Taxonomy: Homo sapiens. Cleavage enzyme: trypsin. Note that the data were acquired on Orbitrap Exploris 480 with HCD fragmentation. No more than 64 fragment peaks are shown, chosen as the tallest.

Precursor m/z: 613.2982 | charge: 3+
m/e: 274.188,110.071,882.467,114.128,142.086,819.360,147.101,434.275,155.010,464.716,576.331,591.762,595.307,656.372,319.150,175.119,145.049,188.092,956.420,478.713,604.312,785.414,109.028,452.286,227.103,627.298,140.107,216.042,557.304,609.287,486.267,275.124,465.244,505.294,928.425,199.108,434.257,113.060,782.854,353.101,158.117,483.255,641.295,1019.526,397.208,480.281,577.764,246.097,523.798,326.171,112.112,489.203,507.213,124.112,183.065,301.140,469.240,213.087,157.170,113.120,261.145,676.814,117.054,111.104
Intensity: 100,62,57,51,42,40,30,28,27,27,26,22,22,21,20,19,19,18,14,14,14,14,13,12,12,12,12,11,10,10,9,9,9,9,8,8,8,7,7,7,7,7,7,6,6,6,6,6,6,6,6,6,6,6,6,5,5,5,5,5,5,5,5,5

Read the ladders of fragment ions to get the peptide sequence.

Precursor: m/z 613.2982; charge: 3+; neutral mass: 1836.873 Da.

y series, read from the C-terminus, beginning at water plus a proton (19.018):
y1 175.119: +156.101 = R
y2 274.188: +99.069 = V
y4 486.267: +212.079 = a gap (could be D + P, in either order)
y5 557.304: +71.037 = A
y6 656.372: +99.068 = V
y7 785.414: +129.042 = E
y8 882.467: +97.053 = P
y9 1019.526: +137.059 = H
Interval from the last y ion to the full peptide (MH+): 818.35 = unidentified residues

b ladder (N-terminus first), start = proton (1.007):
b1 434.257: +433.250 = E with the terminal +304.21
b2 505.294: +71.037 = A
b3 576.331: +71.037 = A
b4 819.360: +243.029 = Y(+79.97)
b5 956.420: +137.060 = H

So far the sequence reads [+304.2071]-EAAY[+79.9663]HPEVA{212.079}VR, with masses in place of the unread parts.

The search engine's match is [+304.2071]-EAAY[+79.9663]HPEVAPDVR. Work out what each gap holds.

212.079 = PD (calculated 212.080)
Total: 1836.873 Da calculated, 1836.873 Da from the precursor.

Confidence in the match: 0.99
Peak assignments:
* 175.119 = y1
* 274.188 = y2
* 486.267 = y4
* 557.304 = y5
* 656.372 = y6
* 785.414 = y7
* 882.467 = y8
* 1019.526 = y9
* 434.257 = b1
* 505.294 = b2
* 576.331 = b3
* 819.360 = b4
* 956.420 = b5
* 478.713 = b5^2+
* 591.762 = b7^2+
* 641.295 = b8^2+
* 676.814 = b9^2+
* 782.854 = b11^2+
* 469.240 = y4-NH3
* 928.425 = a5
* 199.108 = internal PE-CO
* 213.087 = internal PD
* 227.103 = internal PE
* 326.171 = internal PEV
* 397.208 = internal PEVA
* 609.287 = internal PEVAPD
* 110.071 = Imm-H
* 216.042 = Imm-Y(ph)